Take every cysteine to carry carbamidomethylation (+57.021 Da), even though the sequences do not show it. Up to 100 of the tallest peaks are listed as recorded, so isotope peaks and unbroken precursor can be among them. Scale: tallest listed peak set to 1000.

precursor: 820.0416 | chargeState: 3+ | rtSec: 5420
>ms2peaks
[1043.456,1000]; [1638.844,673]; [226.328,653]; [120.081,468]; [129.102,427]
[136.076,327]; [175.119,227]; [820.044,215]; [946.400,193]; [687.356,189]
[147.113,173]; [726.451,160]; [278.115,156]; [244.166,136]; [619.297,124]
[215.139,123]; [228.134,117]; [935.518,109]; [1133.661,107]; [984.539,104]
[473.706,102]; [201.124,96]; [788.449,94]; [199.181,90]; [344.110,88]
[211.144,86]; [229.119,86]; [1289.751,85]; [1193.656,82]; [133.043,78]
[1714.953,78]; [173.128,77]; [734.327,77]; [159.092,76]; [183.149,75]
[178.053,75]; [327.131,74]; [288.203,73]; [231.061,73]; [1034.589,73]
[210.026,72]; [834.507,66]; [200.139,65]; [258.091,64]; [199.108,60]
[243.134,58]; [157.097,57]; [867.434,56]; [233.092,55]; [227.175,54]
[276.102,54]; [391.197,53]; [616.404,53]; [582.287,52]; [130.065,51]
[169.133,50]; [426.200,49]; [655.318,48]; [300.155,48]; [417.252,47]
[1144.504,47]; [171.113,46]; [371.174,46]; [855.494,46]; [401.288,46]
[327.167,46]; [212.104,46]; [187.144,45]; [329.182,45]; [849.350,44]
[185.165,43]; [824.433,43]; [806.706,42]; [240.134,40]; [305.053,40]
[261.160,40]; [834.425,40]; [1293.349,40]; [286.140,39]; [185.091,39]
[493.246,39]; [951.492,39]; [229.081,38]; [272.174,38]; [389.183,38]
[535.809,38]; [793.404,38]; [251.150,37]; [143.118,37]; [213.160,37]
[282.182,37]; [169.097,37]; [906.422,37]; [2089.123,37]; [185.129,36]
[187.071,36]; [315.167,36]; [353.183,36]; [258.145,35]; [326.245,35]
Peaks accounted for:
120.08: imm F
133.04: imm C(cam)
136.08: imm Y
175.12: y1
278.12: b2
286.14: int TPS
329.18: int NLT
391.20: b3
473.71: y8^2
619.30: y5
734.33: y6
820.04: parent^3
849.35: y7
946.40: y8
1043.46: y9
1144.50: y10
Peptide candidates:
- YNLTPSIFFCATPPDDGNLCR, 90%
Modified residues: only the fixed ones
Calculated monoisotopic mass: 2457.1093 Da
Matched intensity: 32%
Bond coverage: 9 of 20
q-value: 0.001
Protein match: Sorbitol dehydrogenase (Sord, P27867)
Residues: 111-131
Protein's organism: Rattus norvegicus

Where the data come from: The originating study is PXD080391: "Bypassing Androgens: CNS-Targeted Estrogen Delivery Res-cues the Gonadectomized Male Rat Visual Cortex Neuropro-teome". Sample species: Rattus norvegicus. Experimental condition: strain: Brown Norway; material: visual cortex; treatment: orchiectomy. Proteolysis: trypsin. The instrument in this experiment was Orbitrap Exploris 480.